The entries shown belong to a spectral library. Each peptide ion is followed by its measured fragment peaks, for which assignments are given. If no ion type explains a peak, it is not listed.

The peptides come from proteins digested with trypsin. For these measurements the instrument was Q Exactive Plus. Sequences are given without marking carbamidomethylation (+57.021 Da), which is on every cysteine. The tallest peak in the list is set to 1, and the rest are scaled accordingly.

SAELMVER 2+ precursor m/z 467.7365
72.081,0.55 <immonium V>
84.045,0.12 <immonium E-18>
86.097,0.56 <immonium L/I>
102.055,0.32 <immonium E>
104.053,0.14 <immonium M>
131.081,1.00 <a(2)>
157.108,0.11 <y(1)-18>
159.076,0.75 <b(2)>
175.119,0.37 <y(1)>
201.087,0.09 <int AE>
215.138,0.12 <int EL-28>
243.133,0.07 <int EL>
287.133,0.08 <y(2)-17>
288.118,0.33 <b(3)>
304.161,0.24 <y(2)>
403.229,0.35 <y(3)>
534.269,0.68 <y(4)>
647.353,0.63 <y(5)>
758.385,0.12 <y(6)-18>
776.396,0.51 <y(6)>
Estimated confidence: 0.99